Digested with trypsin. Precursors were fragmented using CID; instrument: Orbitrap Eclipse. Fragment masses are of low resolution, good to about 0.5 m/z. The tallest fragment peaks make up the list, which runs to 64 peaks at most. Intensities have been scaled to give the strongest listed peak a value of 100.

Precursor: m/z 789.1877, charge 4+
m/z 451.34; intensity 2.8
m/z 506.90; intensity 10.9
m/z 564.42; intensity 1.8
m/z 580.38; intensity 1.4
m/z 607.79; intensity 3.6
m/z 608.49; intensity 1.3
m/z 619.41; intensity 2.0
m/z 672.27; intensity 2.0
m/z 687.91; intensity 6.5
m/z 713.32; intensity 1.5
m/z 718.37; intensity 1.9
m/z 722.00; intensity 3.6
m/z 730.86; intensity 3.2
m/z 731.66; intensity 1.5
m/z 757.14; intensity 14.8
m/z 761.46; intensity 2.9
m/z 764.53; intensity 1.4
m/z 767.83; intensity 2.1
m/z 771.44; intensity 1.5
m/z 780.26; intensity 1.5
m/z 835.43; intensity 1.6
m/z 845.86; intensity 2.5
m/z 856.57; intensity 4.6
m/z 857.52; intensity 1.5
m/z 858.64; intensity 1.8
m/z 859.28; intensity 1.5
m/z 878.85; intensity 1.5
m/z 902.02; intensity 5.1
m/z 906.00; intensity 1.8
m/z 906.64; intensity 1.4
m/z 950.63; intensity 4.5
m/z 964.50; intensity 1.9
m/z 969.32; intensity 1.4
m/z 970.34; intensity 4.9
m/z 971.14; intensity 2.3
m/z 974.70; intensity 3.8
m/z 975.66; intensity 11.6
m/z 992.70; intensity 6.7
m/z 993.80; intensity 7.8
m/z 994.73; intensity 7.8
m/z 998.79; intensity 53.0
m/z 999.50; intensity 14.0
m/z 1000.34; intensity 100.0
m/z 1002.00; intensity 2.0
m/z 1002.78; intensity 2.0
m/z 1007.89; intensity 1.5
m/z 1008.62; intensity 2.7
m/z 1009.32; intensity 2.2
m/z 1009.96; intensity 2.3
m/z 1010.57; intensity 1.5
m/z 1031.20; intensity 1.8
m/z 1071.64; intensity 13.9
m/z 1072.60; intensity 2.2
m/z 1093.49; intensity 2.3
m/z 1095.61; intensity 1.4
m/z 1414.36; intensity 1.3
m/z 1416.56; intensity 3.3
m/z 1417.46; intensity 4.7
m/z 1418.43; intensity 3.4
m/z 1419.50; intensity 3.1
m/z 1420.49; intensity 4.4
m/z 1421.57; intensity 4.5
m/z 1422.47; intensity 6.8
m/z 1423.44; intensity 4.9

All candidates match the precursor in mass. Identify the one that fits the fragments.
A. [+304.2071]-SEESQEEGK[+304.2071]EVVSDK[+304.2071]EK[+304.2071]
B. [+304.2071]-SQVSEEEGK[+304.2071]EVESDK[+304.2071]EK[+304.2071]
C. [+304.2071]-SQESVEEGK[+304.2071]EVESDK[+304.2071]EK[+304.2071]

[+304.2071]-SQVSEEEGK[+304.2071]EVESDK[+304.2071]EK[+304.2071], listed as B.

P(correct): 99%
Annotated peaks: 451.34 y1 | 506.90 y3(2+) | 722.00 y7(2+) | 687.91 y10(3+) | 730.86 y11(3+) | 1093.49 b7 | 856.57 b10(2+) | 1071.64 b14(2+) | 994.73 y3-H2O